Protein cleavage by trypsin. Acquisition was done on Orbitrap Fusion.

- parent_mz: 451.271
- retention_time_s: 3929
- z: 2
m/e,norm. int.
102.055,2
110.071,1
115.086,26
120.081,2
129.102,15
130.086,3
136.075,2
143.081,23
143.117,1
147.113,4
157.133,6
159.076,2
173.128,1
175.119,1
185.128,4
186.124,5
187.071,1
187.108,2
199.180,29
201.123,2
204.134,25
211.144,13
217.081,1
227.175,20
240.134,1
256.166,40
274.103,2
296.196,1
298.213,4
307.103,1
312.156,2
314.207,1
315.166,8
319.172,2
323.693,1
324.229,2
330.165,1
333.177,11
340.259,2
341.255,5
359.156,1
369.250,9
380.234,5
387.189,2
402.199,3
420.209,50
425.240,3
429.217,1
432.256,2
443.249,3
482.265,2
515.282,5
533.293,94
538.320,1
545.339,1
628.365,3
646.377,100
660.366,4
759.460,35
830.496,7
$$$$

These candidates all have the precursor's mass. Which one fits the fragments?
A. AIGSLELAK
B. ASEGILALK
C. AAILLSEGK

C. How many b and y ions does each candidate match? 3 for A, 3 for B and 13 for C.

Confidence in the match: 0.99
Fragment assignments: 147.113 y1, 204.134 y2, 333.177 y3, 420.209 y4, 533.293 y5, 646.377 y6, 323.693 y6 2+, 759.460 y7, 380.234 y7 2+, 830.496 y8, 143.081 b2, 256.166 b3, 369.250 b4, 129.102 y1-H2O, 130.086 y1-NH3, 186.124 y2-H2O, 187.108 y2-NH3, 315.166 y3-H2O, 402.199 y4-H2O, 515.282 y5-H2O, 628.365 y6-H2O, 115.086 a2, 341.255 a4, 157.133 internal AI-CO, 159.076 internal EG-CO, 173.128 internal LS-CO, 185.128 internal AI, 187.071 internal EG, 199.180 internal IL-CO, 201.123 internal LS, 217.081 internal SE, 227.175 internal IL, 274.103 internal SEG, 296.196 internal LLS-H2O, 298.213 internal AIL, 312.156 internal LSE-H2O, 314.207 internal LLS, 330.165 internal LSE, 340.259 internal ILL, 387.189 internal LSEG, 443.249 internal LLSE, 102.055 imm(E)
Likely interfering peptide: SGVDIIGSR [z=2] - 175.119 y1, 319.172 y3, 359.156 b4, 432.256 y4, 545.339 y5, 660.366 y6